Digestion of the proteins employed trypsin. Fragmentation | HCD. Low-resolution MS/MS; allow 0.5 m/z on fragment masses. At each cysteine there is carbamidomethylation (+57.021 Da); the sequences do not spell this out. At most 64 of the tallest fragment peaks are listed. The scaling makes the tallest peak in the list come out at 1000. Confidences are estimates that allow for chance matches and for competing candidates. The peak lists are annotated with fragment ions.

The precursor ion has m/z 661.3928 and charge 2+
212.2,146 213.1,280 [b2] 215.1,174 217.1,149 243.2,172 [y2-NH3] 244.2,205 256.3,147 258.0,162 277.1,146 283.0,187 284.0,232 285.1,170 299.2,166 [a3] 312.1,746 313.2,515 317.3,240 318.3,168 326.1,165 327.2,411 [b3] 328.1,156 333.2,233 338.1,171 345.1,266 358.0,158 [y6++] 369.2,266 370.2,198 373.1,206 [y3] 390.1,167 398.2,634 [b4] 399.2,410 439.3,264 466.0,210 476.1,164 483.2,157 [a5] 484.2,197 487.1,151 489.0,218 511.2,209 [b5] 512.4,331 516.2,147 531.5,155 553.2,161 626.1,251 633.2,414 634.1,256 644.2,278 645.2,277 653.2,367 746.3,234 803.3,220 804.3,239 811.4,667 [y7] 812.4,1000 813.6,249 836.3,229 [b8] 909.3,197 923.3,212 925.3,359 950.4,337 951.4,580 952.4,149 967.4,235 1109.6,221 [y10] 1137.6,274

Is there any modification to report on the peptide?
No.

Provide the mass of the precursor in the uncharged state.
Take the m/z, subtract 1.00728, multiply what remains by 2, and you get 1320.771 Da.

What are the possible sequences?
DPNALPIDLLLK
Certainty: 0.98

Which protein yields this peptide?
Putative protein YfkA (yfkA, O34400), residues 59 to 70.

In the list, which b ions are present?
b2, b3, b4, b5 and b8.